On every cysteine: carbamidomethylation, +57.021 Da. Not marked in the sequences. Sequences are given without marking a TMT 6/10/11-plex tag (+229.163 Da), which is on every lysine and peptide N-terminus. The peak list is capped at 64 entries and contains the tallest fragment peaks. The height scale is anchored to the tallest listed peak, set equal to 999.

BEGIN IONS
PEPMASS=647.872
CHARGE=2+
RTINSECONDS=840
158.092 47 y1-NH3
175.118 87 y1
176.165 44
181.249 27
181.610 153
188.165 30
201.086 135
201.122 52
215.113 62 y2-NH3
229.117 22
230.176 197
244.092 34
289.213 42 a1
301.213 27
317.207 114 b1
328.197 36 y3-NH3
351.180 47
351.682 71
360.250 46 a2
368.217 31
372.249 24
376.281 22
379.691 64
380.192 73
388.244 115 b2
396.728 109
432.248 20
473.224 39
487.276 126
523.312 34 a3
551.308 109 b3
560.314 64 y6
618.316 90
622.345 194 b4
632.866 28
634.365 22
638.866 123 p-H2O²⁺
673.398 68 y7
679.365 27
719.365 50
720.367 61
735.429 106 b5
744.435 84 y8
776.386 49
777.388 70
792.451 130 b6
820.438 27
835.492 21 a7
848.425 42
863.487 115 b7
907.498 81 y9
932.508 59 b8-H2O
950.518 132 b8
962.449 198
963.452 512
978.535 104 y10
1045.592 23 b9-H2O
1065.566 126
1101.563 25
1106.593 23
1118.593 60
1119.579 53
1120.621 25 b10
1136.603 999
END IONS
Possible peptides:
1) SAYALGASLGR (prob. 0.99)
Formula: C54[13C]4H96N15[15N]O17
Theoretical neutral mass: 1293.7244 Da
Intensity explained: 35%
Bond coverage: 9 of 10
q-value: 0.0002
From protein: FKBP-type peptidyl-prolyl cis-trans isomerase FkpA (fkpA, P65765)
Residues: 48-58
Species: Escherichia coli
Neutral mass: 1293.729 Da

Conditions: The analysed material came from Escherichia coli. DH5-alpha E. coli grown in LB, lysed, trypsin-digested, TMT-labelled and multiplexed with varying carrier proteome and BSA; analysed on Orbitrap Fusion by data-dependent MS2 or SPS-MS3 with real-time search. Conditions of this sample: strain: DH5-alpha; material: cell lysate digest; medium: LB broth. Proteolytic enzyme: trypsin. Setup: Orbitrap Fusion, HCD.